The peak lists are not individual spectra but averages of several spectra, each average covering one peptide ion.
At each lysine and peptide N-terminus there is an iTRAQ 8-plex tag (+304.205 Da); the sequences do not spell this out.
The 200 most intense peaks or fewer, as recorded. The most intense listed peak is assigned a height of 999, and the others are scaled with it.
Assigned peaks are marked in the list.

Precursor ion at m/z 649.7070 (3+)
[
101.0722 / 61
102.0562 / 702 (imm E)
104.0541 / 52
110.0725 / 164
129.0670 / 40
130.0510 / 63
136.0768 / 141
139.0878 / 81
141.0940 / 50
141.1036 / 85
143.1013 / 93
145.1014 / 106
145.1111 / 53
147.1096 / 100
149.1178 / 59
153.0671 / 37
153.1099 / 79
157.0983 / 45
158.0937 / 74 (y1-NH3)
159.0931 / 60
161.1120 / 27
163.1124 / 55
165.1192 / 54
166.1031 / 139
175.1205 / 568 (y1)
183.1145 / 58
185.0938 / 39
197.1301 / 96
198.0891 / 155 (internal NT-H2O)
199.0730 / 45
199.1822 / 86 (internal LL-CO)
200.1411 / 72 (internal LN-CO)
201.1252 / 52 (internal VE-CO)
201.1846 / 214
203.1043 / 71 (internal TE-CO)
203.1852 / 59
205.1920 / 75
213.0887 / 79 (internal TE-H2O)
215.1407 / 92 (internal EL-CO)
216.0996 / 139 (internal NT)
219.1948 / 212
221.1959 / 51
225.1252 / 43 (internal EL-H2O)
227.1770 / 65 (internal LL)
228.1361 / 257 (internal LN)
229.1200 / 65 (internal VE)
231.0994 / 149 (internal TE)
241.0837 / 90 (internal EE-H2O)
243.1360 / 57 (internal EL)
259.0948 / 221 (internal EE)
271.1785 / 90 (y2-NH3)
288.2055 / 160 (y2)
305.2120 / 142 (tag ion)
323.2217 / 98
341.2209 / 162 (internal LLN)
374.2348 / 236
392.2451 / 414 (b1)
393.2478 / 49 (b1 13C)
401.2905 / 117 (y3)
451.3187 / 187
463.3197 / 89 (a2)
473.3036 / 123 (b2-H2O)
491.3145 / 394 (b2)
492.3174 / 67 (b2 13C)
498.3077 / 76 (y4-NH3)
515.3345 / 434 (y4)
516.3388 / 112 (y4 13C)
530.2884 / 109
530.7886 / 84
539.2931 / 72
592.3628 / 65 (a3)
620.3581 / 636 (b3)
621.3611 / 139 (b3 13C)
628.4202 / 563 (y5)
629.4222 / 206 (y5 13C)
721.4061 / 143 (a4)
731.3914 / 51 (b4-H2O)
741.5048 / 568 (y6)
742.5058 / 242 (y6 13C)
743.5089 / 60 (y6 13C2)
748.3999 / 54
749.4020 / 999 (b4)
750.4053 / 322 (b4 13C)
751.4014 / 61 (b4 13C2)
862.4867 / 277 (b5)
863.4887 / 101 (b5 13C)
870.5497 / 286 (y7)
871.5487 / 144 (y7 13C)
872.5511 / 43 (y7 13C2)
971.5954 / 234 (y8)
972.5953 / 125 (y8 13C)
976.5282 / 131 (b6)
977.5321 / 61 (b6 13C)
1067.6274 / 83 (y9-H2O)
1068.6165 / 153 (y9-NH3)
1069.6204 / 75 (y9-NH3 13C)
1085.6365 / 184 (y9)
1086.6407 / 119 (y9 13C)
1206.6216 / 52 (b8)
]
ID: SVEELNTELLNLLR
ID confidence: very high, 99%
Calculated mass: 1946.0991 Da | Order not shown by the fragments: none

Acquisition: Species sampled: Escherichia coli. The experiment used HCD for fragmentation.